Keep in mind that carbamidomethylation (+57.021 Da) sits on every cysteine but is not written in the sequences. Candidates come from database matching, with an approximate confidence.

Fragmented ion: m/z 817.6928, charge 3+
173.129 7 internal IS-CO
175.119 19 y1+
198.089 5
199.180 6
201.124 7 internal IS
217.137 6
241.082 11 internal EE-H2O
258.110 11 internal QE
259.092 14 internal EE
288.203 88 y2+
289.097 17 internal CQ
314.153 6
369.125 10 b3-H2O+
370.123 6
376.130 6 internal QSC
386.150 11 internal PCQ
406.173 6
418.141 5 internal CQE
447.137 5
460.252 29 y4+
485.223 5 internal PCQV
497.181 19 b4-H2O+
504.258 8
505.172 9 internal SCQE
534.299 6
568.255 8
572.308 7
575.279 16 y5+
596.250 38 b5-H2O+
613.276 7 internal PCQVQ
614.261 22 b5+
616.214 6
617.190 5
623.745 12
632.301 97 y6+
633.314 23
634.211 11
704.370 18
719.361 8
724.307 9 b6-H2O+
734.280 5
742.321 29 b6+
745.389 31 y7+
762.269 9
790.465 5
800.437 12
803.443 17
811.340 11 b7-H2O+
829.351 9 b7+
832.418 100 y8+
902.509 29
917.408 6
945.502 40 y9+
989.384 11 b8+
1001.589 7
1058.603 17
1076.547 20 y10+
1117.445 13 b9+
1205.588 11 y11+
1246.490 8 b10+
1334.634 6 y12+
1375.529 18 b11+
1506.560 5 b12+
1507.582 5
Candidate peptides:
- EPCQVQSCQEEMISLGDGDIR (prob. 0.99)
Elemental formula: C97H159N29O39S3
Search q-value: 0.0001
Organism: Homo sapiens
Neutral mass: 2450.057 Da
Order not shown by the fragments: E1-V5, G18-D19
Probable second peptide in the scan: DSEDMGVVVSLGTGNR/2 at m/z 818.39, with b4+ 447.137, y7+ 704.370, y8+ 803.443, y9+ 902.509, y11+ 1058.603

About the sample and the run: Species sampled: Homo sapiens. Experimental condition: time: 7 h; method: label-free. Cleaved with trypsin. The experiment used HCD for fragmentation.